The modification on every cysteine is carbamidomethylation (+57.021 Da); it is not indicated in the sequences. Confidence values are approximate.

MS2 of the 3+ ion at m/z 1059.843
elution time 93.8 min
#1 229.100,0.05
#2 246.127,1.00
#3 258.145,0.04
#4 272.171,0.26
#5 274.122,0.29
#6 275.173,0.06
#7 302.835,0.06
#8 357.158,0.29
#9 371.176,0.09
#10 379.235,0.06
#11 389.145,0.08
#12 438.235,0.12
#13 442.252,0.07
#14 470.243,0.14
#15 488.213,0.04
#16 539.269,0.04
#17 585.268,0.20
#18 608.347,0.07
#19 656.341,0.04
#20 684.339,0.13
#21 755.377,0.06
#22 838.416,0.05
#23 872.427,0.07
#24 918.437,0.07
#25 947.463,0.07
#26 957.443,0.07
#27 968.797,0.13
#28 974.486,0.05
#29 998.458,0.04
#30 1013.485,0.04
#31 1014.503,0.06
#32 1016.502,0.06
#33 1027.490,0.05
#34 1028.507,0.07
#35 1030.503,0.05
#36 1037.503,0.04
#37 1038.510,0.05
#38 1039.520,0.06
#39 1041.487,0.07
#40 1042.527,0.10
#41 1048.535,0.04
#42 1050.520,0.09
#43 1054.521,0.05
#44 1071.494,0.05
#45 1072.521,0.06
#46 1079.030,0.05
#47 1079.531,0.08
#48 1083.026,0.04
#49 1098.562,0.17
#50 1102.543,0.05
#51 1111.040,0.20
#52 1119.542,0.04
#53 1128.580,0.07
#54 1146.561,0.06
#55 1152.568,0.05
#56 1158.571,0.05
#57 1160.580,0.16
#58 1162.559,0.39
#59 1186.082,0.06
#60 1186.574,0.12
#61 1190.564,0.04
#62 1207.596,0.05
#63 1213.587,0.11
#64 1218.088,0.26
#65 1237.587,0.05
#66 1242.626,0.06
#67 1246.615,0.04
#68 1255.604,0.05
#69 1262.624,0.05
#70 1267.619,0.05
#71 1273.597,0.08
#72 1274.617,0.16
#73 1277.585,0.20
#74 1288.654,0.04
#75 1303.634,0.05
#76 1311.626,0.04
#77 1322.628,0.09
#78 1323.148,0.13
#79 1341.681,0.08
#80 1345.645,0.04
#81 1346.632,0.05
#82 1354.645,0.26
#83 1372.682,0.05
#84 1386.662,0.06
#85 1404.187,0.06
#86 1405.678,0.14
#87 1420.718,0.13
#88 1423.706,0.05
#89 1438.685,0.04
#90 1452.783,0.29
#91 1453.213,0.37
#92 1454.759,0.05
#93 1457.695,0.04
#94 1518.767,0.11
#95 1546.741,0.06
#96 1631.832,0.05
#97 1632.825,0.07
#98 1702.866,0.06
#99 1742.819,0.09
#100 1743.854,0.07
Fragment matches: y(2) +QK 275.173 | y(3) +Y 438.235 | y(5) +GL 608.347 | y(6) +M(ox) 755.377 | y(7) +Y 918.437 | y(9) +PF 1162.559 | y(10) +D 1277.585 | y(11) +K 1405.678 | y(12) +L 1518.767 | y(13) +L 1631.832 | y(14) +A 1702.866 | y(16)^2 +NM 974.486 | y(19)^2 +GTD 1111.040 | y(20)^2 +V 1160.580 | y(21)^2 +D 1218.088 | y(22)^2 +I 1274.617 | y(23)^2 +C 1354.645 | y(24)^2 +V 1404.187 | b(2) +CL 274.122 | b(3) +P 371.176 | b(4) +V 470.243 | b(8) 957.443 | y(2)-NH3 258.145 | y(9)-CH4SO 1098.562 | y(10)-CH4SO 1213.587 | y(11)-CH4SO 1341.681 | y(12)-CH4SO 1454.759 | y(20)-CH4SO^2 1128.580 | y(21)-CH4SO^2 1186.082 | y(22)-CH4SO^2 1242.626 | y(23)-H2O^2 1345.645 | a(2) 246.127 | a(4) 442.252 | precursor-CH4SO^3 1038.510 | PVC internal 357.158 | PVCID internal 585.268 | PVCIDV internal 684.339 | y(21)-CH4SO^2 isotope 1186.574 | y(13) isotope 1632.825
Top candidate: CLPVCIDVGTDNMALLKDPFYM(ox)GLYQK (near certain)
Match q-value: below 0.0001 | Protein's organism: Mus musculus | Observed mass: 3176.507 Da

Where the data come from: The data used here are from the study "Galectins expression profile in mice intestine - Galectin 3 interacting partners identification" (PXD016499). The biological source of the sample is Mus musculus. Recorded for this sample: strain: C57BL/6; material: jejunum enterocytes. Protein cleavage by trypsin. Fragmentation: HCD.